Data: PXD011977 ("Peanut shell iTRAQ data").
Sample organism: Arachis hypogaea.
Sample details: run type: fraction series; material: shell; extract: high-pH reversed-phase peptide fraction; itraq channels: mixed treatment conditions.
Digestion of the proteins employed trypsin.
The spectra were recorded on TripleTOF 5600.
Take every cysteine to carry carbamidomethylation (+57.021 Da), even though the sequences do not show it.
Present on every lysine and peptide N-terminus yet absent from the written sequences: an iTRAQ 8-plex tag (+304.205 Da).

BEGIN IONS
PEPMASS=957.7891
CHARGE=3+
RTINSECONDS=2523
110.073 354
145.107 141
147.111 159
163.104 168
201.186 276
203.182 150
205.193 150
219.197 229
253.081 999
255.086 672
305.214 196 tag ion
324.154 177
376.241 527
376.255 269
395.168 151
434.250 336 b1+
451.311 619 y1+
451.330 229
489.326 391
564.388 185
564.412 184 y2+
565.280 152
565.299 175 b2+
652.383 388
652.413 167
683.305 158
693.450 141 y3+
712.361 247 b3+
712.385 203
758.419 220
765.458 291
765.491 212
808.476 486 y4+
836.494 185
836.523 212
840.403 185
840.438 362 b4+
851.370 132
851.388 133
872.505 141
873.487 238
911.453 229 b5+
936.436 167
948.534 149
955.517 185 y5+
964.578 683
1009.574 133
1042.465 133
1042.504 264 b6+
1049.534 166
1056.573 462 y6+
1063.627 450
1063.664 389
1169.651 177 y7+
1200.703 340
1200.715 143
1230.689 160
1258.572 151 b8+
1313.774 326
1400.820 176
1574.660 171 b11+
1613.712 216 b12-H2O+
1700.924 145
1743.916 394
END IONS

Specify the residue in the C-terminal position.
K = lysine.

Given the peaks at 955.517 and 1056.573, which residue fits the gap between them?
With a residue mass of 101.048, threonine (T) matches the gap of 101.056.

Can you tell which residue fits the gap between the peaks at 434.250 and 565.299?
The match is methionine (M): gap 131.049, residue mass 131.040.

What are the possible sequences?
EMFQAMDTDNSGAITFDELK
Match confidence: 99%
Other possibilities: none in contention

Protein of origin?
non-specific serine/threonine protein kinase (Ahy_A03g010110, A0A445DL71), residues 386 to 405.

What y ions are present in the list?
y1, y2, y3, y4, y5, y6 and y7.